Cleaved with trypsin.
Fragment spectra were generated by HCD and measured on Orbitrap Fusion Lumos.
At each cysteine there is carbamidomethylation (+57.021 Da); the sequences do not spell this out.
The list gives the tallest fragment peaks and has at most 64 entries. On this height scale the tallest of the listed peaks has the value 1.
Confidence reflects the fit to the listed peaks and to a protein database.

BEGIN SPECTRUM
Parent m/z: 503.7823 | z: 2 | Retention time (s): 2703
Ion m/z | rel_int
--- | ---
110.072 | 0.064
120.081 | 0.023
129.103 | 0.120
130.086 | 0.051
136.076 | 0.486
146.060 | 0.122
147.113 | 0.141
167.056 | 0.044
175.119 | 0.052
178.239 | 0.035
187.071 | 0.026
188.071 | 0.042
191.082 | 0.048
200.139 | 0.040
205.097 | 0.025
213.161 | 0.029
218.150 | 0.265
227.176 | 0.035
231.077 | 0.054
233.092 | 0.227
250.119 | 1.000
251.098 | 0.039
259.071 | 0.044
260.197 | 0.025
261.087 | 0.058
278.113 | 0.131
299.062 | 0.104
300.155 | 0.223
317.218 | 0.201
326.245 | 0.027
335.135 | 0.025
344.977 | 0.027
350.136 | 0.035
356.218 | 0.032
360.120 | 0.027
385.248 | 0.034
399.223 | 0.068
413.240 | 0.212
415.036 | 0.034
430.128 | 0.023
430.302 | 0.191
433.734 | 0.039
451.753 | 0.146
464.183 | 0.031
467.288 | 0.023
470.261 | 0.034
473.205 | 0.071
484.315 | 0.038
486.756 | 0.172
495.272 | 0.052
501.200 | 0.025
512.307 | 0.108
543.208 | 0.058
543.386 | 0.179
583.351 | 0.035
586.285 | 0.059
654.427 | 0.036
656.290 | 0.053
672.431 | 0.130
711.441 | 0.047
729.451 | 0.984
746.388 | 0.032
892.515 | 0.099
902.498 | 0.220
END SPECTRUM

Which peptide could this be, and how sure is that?
1. NYGEILVAK [99%]

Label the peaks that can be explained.
a2+ 250.119; y7+ 729.451; Imm-Y 136.076; y2+ 218.150; internal GEI 300.155; internal GEIL 413.240; y3+ 317.218; y4+ 430.302; y5+ 543.386; y1+ 147.113; b2+ 278.113; y6+ 672.431; y1-H2O+ 129.103; y8+ 892.515; b2-NH3+ 261.087; parent-NH3++ 495.272; y1-NH3+ 130.086; y7-H2O+ 711.441; y2-H2O+ 200.139; internal IL 227.176; internal YGE 350.136; internal EIL 356.218; internal LV 213.161; internal ILV 326.245; internal GE 187.071; b3+ 335.135